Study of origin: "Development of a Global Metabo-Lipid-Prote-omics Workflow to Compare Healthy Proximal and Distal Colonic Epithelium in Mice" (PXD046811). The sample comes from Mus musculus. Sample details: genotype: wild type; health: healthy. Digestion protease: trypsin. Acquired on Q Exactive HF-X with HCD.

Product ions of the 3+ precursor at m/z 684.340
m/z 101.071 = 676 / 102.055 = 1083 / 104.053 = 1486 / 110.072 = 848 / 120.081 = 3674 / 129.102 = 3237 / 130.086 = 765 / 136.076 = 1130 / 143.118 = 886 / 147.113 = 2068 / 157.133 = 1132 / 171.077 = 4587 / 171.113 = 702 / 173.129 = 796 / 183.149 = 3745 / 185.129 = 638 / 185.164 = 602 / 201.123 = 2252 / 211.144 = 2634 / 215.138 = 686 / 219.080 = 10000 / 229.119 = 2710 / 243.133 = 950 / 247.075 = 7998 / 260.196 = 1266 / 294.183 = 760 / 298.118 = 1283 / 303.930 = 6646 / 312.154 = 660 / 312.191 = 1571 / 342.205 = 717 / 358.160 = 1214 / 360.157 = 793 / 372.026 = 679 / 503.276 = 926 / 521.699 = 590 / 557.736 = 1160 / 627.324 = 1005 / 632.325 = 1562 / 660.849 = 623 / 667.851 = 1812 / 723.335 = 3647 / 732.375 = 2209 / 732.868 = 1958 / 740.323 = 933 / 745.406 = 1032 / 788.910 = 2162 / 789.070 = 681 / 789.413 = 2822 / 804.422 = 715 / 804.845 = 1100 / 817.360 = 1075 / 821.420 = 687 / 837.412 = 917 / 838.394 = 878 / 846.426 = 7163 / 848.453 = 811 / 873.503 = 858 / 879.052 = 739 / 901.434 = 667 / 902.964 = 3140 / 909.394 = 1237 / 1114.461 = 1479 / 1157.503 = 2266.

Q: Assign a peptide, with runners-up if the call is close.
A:
1. DMIDLEANFEKIENELK (almost certain, 99%)

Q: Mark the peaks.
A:
102.055 → immonium E
104.053 → immonium M
120.081 → immonium F
129.102 → y1-H2O
130.086 → y1-NH3
147.113 → y1
201.123 → internal ID-CO
215.138 → internal LE-CO
219.080 → a2
229.119 → internal ID
243.133 → internal LE
247.075 → b2
260.196 → y2
342.205 → internal IDL
358.160 → internal DLE
360.157 → b3
503.276 → y4
632.325 → y5
667.851 → y11 2+
732.375 → y12 2+
745.406 → y6
788.910 → y13 2+
789.413 → y13 2+ isotope
837.412 → y14-H2O 2+
846.426 → y14 2+
873.503 → y7
902.964 → y15 2+